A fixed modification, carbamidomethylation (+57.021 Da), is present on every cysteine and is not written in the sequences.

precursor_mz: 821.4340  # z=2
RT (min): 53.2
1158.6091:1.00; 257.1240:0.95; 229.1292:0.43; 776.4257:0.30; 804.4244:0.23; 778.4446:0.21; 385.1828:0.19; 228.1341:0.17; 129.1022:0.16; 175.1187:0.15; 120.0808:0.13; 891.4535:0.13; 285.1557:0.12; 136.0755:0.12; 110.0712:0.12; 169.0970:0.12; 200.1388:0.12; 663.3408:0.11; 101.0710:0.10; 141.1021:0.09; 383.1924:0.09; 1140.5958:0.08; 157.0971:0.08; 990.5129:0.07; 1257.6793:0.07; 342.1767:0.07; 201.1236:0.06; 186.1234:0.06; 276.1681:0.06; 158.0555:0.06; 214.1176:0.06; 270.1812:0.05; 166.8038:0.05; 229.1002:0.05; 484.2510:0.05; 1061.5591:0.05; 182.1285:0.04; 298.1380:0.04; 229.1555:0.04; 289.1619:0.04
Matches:
  (+43.01)-GGVQVPAVDISSSLGGR, 0.99
Molecular formula: C68H116N22O25
Calculated monoisotopic mass: 1640.8482 Da
From protein: Neuroblast differentiation-associated protein AHNAK (AHNAK, Q09666)
Residues: 271-287
Observed mass: 1640.853 Da
Residues whose order the peaks leave open: G1-G2, S11-L14
Peak assignments: imm(Q) 101.0710; int(GV-CO) 129.1022; int(PA-CO) 141.1021; int(GV) 157.0971; b2 158.0555; int(PA) 169.0970; y1 175.1187; int(VQ-CO) 200.1388; int(IS) 201.1236; int(VQ) 228.1341; a3 229.1292; b3 257.1240; int(GVQ) 285.1557; y3 289.1619; int(PAVD) 383.1924; b4 385.1828; b5 484.2510; y7 663.3408; y8 776.4257; y9 891.4535; y10 990.5129; y11 1061.5591; y12-H2O 1140.5958; y12 1158.6091; y13 1257.6793

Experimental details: The sample derives from Homo sapiens. Sample conditions: clinical group: histologically normal; time: adult; material: monocytes; extract: basic reversed-phase peptide fractionation; method: basic reversed-phase fractionation, LTQ Orbitrap Velos; fraction: 22. Enzyme used for proteolysis: trypsin. Fragmentation = HCD.